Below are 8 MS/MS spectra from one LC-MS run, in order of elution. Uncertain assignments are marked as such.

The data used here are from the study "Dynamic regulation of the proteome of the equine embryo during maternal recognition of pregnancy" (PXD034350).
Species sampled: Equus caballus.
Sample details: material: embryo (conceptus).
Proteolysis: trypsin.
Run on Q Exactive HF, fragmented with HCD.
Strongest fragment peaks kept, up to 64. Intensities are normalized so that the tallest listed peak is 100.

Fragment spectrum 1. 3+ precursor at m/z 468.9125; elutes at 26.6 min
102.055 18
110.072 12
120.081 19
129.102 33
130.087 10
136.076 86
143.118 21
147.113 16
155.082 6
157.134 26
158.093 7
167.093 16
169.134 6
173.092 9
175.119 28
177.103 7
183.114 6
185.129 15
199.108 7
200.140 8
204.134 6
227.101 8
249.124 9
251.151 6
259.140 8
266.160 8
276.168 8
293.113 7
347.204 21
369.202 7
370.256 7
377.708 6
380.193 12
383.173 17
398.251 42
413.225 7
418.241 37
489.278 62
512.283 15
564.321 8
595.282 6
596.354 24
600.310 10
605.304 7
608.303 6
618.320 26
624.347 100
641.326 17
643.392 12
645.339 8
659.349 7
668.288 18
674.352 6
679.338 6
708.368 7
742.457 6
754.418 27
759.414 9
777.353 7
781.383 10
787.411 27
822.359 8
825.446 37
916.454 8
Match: (cam)-RLAPEYEAAATR
Probability: 65%
Explained peaks:
imm(E): 102.055
imm(Y): 136.076
int(AT-H2O): 155.082
int(LA-CO): 157.134
y1-NH3: 158.093
int(AT): 173.092
y1: 175.119
int(LA): 185.129
int(PE-CO): 199.108
int(PE): 227.101
y2-NH3: 259.140
y2: 276.168
int(EY): 293.113
y3: 347.204
a3: 370.256
b3: 398.251
y4: 418.241
y5: 489.278
a5: 596.354
y6-H2O: 600.310
y6: 618.320
b5: 624.347
a6: 759.414
y7: 781.383
b6: 787.411
b7: 916.454

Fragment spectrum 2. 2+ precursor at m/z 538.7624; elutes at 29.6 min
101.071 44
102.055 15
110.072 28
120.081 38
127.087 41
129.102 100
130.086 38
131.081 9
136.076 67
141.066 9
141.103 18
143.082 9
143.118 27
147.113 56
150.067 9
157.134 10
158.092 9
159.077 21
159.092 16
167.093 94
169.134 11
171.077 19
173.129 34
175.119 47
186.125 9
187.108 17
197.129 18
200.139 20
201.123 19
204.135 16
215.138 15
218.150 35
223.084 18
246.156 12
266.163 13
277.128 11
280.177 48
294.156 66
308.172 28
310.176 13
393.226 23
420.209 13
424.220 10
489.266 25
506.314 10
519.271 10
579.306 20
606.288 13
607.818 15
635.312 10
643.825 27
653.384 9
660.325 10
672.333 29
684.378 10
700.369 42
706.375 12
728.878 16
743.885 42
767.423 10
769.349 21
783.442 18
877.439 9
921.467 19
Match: (cam)-HIYWSDAK
Probability: 45%
Runners-up: H(cam)IYWSDAK (prob. 25%)
Explained peaks, assuming the first:
imm(H): 110.072
y1-H2O: 129.102
y1-NH3: 130.086
imm(Y): 136.076
y1: 147.113
imm(W): 159.092
a1: 167.093
y2-H2O: 200.139
y2-NH3: 201.123
y2: 218.150
a2: 280.177
b2: 308.172
y4: 420.209
y5: 606.288
y6: 769.349

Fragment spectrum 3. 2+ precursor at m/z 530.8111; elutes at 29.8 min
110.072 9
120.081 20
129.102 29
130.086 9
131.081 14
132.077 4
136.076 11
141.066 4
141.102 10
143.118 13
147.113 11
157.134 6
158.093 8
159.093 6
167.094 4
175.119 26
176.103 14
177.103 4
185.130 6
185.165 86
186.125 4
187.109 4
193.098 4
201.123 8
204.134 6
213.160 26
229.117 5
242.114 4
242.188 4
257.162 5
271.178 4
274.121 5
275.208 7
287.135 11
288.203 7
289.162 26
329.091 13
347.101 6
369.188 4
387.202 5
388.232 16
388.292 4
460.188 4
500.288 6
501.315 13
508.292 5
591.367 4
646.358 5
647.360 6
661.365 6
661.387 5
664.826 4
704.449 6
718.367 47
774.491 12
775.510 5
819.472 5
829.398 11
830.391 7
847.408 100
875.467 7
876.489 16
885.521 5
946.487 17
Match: (cam)-TQLSWLKK
Probability: 40%
Explained peaks:
y1-H2O: 129.102
y1-NH3: 130.086
a1: 131.081
y1: 147.113
imm(W): 159.093
y2: 275.208
b2: 287.135
y3: 388.292
y6: 774.491
y7-NH3: 885.521

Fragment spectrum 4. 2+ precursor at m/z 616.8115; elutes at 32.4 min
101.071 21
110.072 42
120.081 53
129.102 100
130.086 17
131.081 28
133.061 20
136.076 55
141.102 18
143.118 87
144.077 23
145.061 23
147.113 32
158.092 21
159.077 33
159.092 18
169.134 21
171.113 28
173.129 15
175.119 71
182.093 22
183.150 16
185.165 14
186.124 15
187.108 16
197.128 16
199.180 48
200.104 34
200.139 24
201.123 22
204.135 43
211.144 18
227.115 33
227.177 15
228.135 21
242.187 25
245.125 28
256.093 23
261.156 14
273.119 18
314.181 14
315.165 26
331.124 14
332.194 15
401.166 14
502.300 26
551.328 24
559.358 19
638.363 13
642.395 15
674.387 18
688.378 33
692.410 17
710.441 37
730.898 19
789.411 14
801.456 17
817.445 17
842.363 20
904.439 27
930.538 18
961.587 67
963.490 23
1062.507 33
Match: no confident match

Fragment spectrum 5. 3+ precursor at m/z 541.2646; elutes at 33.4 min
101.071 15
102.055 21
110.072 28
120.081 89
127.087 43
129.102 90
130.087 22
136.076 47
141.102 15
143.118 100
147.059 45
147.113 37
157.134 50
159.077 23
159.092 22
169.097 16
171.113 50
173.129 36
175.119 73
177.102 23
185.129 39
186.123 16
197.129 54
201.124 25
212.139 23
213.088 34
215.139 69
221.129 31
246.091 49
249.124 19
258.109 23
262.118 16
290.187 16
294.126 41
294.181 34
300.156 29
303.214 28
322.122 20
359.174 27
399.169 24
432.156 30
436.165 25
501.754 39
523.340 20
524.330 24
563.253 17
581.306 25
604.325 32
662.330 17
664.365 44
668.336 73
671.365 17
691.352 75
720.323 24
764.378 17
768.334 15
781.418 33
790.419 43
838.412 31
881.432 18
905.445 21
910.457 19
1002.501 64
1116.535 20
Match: (carb)-LAMFNPDVSWDRK
Probability: 60%
Explained peaks:
imm(F): 120.081
a1: 129.102
y1-NH3: 130.087
y1: 147.113
imm(W): 159.092
y2: 303.214
b3: 359.174
y8 2+: 501.754
y4: 604.325
y5: 691.352
y6: 790.419
y7: 905.445
y8: 1002.501
y9: 1116.535

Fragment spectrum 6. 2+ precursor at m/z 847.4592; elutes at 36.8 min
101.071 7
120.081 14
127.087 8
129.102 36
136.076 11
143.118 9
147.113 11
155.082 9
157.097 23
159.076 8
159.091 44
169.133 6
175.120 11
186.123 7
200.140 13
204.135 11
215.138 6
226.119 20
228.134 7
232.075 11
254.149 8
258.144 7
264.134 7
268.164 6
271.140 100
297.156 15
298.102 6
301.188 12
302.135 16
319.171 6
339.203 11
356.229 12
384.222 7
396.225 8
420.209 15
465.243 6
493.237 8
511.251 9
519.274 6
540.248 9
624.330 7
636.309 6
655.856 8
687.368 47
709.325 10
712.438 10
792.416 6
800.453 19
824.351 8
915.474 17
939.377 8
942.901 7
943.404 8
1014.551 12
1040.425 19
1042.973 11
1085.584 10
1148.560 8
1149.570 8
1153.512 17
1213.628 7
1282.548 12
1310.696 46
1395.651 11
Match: GVNLPGAAVDLPAVSE(cam)K
Probability: 60%
Explained peaks:
int(PG-CO): 127.087
a2: 129.102
y1: 147.113
int(PG): 155.082
b2: 157.097
int(NL-CO): 200.140
int(PGA): 226.119
int(NL): 228.134
int(AVS): 258.144
int(LPG): 268.164
b3: 271.140
int(PGAA): 297.156
int(LPGA): 339.203
a4: 356.229
b4: 384.222
int(PGAAV): 396.225
y3: 420.209
int(PGAAVD): 511.251
y4: 519.274
y13 2+: 655.856
y6: 687.368
y7: 800.453
y8: 915.474
y9: 1014.551
y10: 1085.584
y13: 1310.696

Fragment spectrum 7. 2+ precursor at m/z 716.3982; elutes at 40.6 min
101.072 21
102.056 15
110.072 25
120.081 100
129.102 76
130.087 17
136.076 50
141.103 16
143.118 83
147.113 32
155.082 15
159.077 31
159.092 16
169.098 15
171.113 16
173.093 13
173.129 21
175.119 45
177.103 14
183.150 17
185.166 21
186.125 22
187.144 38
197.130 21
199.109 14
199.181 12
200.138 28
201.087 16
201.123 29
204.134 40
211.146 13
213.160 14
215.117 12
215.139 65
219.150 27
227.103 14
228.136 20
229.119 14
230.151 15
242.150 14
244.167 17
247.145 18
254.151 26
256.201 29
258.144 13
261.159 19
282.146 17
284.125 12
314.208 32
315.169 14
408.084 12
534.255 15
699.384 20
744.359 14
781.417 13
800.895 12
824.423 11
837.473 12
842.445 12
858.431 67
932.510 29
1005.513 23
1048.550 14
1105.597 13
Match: TLVLFPNID(cam)AGSK
Probability: 70%
Explained peaks:
imm(F): 120.081
y1-H2O: 129.102
y1-NH3: 130.087
y1: 147.113
a2: 187.144
b2-H2O: 197.130
b2: 215.139
b3: 314.208
y6-H2O 2+: 315.169
y5: 534.255
y7-NH3: 744.359
y8: 858.431
y9: 1005.513

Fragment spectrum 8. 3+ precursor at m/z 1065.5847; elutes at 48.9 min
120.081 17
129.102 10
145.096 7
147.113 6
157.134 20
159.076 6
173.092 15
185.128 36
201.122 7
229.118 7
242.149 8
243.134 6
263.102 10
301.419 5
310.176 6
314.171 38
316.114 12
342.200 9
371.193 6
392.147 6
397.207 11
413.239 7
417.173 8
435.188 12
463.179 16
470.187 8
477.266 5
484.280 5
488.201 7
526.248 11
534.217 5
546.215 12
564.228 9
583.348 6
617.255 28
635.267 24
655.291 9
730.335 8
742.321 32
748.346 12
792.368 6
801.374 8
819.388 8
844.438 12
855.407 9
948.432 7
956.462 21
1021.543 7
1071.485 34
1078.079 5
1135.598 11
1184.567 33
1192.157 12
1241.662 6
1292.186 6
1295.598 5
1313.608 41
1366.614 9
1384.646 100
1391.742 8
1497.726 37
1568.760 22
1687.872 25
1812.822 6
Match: ALEVAQTVIDILQLPISKEELVEE(cam)TQTK
Probability: 35%
Runners-up: ALEVAQTVIDILQLPISKEELVE(cam)ETQTK (prob. 35%)
Explained peaks, assuming the first:
y1-H2O: 129.102
y1: 147.113
a2: 157.134
b2: 185.128
b3: 314.171
int(LEV): 342.200
b4: 413.239
y4: 477.266
b5: 484.280
y6: 792.368
y14 2+: 844.438
y17 2+: 1021.543
y18 2+: 1078.079
y19 2+: 1135.598
y20 2+: 1192.157
y21 2+: 1241.662
y22 2+: 1292.186
y24 2+: 1391.742
y14: 1687.872